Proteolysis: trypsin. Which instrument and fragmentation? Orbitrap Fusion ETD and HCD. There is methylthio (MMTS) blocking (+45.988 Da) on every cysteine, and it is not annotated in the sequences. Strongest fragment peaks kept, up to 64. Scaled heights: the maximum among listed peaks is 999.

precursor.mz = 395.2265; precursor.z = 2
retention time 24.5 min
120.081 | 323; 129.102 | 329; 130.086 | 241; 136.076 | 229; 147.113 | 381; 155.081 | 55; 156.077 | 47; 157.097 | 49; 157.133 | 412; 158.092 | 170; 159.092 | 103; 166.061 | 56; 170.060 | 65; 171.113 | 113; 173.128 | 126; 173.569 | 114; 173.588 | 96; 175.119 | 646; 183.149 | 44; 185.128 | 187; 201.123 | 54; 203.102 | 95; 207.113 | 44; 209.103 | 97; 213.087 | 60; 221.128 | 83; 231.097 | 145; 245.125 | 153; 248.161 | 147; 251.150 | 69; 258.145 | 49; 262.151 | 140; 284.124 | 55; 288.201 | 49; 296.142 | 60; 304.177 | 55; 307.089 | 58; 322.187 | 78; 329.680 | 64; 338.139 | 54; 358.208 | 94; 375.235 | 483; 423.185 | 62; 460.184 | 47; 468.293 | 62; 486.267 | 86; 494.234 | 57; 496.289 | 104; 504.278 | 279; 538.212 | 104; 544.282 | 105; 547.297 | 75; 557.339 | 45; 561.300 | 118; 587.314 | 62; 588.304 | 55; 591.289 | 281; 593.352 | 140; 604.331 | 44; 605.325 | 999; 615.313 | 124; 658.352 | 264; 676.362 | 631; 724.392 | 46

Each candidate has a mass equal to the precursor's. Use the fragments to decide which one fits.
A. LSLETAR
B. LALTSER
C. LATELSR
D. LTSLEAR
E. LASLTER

Option C.

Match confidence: 99%
Ions assigned:
157.133,a2+
158.092,y1-NH3+
173.128,int. LS-CO
175.119,y1+
185.128,b2+
201.123,int. LS
203.102,int. TE-CO
213.087,int. TE-H2O
231.097,int. TE
245.125,y2-NH3+
262.151,y2+
329.680,y6-H2O++
358.208,y3-NH3+
375.235,y3+
486.267,y4-H2O+
504.278,y4+
587.314,y5-H2O+
588.304,y5-NH3+
605.325,y5+
658.352,y6-H2O+
676.362,y6+